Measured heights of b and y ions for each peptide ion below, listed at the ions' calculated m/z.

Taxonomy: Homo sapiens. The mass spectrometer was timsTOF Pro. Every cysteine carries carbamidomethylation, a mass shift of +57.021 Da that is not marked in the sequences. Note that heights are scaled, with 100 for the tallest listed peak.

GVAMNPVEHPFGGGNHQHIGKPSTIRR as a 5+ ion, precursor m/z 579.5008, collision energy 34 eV
980.025=100 [y18++],
582.852=89 [y10++],
514.322=85 [y9++],
931.498=66 [y17++],
590.284=55 [b11++],
857.964=46 [y16++],
914.553=38 [y8+],
729.437=37 [y6+],
1027.637=19 [y9+]

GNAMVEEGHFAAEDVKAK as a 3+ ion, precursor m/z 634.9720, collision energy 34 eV
651.328=100 [y12++],
765.383=65 [y14++],
558.296=53 [y10++],
866.422=50 [y16++],
586.807=49 [y11++],
831.457=49 [y8+],
602.260=45 [b6+],
445.313=43 [y4+],
689.383=42 [y6+],
560.340=40 [y5+],
715.849=37 [y13++],
830.904=35 [y15++],
760.420=33 [y7+]

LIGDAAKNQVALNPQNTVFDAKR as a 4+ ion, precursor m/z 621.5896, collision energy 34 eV
737.394=100 [y13++],
597.846=86 [b12++],
669.393=86 [b7+],
636.346=83 [y5+],
489.278=82 [y4+],
950.505=80 [y8+],
836.462=78 [y7+],
368.211=74 [y6++],
1289.660=70 [y11+],
911.495=61 [b9+],
735.415=56 [y6+],
588.312=50 [y10++],
1175.617=47 [y10+],
1081.600=41 [b11+],
1078.564=36 [y9+]

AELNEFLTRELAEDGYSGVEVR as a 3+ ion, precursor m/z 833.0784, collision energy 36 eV
790.389=100 [y14++],
897.455=59 [y16++],
694.364=58 [b12++],
658.846=51 [b11++],
559.320=50 [y5+],
840.913=48 [y15++],
1092.532=46 [y19++],
537.783=43 [b9++],
1035.510=43 [y18++],
866.437=40 [y8+],
816.399=38 [b14++],
981.464=37 [y9+],
602.304=37 [b10++],
809.415=36 [y7+],
646.352=35 [y6+],
1074.558=34 [b9+],
1149.074=33 [y20++],
1110.506=32 [y10+],
1181.543=26 [y11+],
557.257=26 [b5+],
970.989=25 [y17++],
1203.600=22 [b10+],
704.325=21 [b6+],
918.457=21 [b8+],
428.214=19 [b4+]

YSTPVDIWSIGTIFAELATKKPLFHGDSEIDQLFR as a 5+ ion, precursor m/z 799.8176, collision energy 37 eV
658.815=100 [y11++],
901.465=74 [y15++],
1108.097=63 [y19++],
1051.555=51 [y18++],
1281.671=49 [y22++],
1049.494=45 [b9+],
965.513=44 [y16++],
1179.564=41 [y10+],
663.298=40 [b6+],
1316.623=39 [y11+],
1007.516=33 [y8+],
563.330=28 [y4+],
678.357=27 [y5+],
1172.618=19 [y20++],
962.462=17 [b8+],
776.383=17 [b7+]